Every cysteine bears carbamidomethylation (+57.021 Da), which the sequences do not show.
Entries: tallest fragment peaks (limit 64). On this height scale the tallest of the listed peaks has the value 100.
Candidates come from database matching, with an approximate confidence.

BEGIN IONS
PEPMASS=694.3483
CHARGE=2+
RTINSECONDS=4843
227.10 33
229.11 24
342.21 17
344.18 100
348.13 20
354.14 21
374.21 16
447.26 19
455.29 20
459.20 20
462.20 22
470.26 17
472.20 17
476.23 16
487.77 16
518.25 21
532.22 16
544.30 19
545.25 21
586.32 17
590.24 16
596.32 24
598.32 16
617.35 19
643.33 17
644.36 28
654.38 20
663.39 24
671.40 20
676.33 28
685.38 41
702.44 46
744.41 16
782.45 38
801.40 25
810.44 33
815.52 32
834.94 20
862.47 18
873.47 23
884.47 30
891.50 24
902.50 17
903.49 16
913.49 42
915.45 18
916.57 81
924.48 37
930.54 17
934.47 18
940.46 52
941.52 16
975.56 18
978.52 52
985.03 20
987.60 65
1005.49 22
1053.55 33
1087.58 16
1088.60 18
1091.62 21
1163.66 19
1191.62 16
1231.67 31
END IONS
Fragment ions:
y_3	344.18
b_4	455.29
b_6	654.38
b_7	782.45
b_8	913.49
Call: LDLIAQQMMPEV
Reliability: 75%
Other possibilities: another sequence or form [25%]
Neutral mass: 1386.682 Da

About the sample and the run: In terms of species, the sample is from Homo sapiens. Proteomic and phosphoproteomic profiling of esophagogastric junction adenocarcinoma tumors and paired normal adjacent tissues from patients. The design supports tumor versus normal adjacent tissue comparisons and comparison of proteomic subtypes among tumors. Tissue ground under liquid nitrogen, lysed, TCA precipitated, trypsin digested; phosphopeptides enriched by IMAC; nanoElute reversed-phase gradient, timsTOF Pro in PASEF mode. Sample details: material: esophagogastric junction tissue. Enzyme used for proteolysis: trypsin.